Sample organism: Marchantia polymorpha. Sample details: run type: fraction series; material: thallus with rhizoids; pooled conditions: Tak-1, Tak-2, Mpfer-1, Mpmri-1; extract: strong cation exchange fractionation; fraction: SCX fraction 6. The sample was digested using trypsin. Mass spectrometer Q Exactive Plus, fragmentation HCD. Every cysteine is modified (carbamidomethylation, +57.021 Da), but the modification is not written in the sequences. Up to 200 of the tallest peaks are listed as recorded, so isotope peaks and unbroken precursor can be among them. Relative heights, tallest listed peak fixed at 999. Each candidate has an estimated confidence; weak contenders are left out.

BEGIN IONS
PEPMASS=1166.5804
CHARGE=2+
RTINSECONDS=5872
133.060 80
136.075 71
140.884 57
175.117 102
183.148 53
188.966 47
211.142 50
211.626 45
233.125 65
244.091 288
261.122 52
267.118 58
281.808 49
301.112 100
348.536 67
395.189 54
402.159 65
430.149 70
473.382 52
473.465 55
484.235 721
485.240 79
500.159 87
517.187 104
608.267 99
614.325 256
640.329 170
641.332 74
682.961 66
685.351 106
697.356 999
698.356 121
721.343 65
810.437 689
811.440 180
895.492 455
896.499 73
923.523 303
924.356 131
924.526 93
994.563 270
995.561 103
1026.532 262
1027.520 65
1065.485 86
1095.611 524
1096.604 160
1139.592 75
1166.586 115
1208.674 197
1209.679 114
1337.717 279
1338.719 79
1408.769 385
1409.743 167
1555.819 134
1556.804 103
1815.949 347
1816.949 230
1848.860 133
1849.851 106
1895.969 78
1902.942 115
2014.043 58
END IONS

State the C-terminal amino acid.
Residue: alanine (A).

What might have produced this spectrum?
DQGESPYFAELTAIIGRPPEAA (confident)

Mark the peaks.
484.235 is y5; 640.329 is y6; 697.356 is y7; 810.437 is y8; 923.523 is y9; 994.563 is y10; 1095.611 is y11; 1208.674 is y12; 1337.717 is y13; 1408.769 is y14; 1555.819 is y15; 1815.949 is y17; 1902.942 is y18; 244.091 is b2; 301.112 is b3; 430.149 is b4; 517.187 is b5; 924.356 is b8; 1848.860 is b17; 2014.043 is y19-H2O; 500.159 is b5-NH3; 402.159 is a4; 233.125 is int(PY-CO); 261.122 is int(PY); 395.189 is int(PPEA); 608.267 is int(PYFAE); 136.075 is Y immonium; 485.240 is y5 iso1; 641.332 is y6 iso1; 698.356 is y7 iso1; 811.440 is y8 iso1; 924.526 is y9 iso1; 995.561 is y10 iso1; 1209.679 is y12 iso1; 1338.719 is y13 iso1; 1816.949 is y17 iso1; 1849.851 is b17 iso1

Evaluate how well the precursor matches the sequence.
Calculated m/z: 1166.5764; error: +3.4 ppm.

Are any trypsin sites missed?
Missed sites: 0.

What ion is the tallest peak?
What appears at m/z 697.356 is y7, namely the last 7 residues (GRPPEAA), charge 1+.

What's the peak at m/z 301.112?
m/z 301.112 is identified as b3, representing the first 3 residues (DQG), charge 1+.